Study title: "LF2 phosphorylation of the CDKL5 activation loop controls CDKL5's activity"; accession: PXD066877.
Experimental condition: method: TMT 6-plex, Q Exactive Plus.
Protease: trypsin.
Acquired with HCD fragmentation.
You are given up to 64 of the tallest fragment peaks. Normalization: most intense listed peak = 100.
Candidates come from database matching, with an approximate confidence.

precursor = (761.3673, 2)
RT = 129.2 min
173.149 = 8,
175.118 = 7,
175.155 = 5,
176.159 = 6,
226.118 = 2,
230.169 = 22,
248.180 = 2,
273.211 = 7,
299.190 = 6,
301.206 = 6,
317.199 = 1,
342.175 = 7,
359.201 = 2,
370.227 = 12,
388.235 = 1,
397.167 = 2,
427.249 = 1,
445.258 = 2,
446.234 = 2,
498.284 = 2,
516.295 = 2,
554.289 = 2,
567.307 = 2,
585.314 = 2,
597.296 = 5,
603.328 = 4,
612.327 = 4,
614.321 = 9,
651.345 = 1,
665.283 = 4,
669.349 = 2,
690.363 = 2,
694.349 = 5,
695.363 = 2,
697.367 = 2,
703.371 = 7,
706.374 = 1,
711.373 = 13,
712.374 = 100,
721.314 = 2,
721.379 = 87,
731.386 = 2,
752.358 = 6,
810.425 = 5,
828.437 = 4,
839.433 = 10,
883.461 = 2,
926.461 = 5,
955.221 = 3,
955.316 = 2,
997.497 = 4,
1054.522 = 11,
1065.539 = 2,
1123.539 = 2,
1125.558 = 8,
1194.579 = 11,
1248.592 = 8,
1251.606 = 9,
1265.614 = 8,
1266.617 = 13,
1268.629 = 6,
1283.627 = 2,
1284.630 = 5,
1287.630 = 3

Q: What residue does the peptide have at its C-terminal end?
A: Residue: arginine (R).

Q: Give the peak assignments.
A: y1 at 175.118; internal-PQ at 226.118; intact tag at 230.169; y3-NH3 at 342.175; y3 at 359.201; b2-H3PO4 at 370.227; b1 at 397.167; b3-H3PO4 at 427.249; y4 at 446.234; b4-H3PO4 at 498.284; b5-H3PO4 at 585.314; y6-NH3 at 597.296; y6 at 614.321; b5-H2O at 665.283; parent-H3PO4 2+ at 712.374; parent-H2O 2+ at 752.358; b7-H3PO4 at 810.425; y8 at 839.433; y9 at 926.461; y10 at 997.497; y11 at 1054.522; b10-H3PO4 at 1065.539; y12 at 1125.558

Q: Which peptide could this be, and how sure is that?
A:
1. [TMT6plex]-S[Phospho]AGASPQPASPSR 98%

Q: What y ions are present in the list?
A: y1, y3, y4, y6, y8, y9, y10, y11 and y12.